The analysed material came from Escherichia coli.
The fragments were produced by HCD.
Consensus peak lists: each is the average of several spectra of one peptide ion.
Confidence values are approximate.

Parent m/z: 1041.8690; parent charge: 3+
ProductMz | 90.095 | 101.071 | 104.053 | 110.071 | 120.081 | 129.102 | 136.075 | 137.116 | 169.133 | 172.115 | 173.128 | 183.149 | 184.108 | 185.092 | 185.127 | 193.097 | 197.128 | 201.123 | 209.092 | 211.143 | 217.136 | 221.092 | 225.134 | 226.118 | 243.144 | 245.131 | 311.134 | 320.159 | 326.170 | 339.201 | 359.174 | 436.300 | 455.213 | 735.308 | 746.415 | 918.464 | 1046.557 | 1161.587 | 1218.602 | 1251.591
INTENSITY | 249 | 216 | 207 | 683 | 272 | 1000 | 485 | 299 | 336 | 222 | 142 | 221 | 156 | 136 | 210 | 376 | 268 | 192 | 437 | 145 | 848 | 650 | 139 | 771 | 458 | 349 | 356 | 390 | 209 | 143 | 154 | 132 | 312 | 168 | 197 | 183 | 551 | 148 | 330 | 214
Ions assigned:
746.415 y7+
1046.557 y11+
1161.587 y12+ +N(+0.98)
1218.602 y13+ +G
245.131 b2+ +ML
359.174 b3+ +N
129.102 y1-H2O+
217.136 a2+
326.170 PVE internal
455.213 PVEE internal
104.053 Imm-M
110.071 Imm-H
Top candidate: MLNKPVEELNIITC(+57.02)HLGN(+0.98)GGSVSAIRN(+0.98)GK (confidence 60%)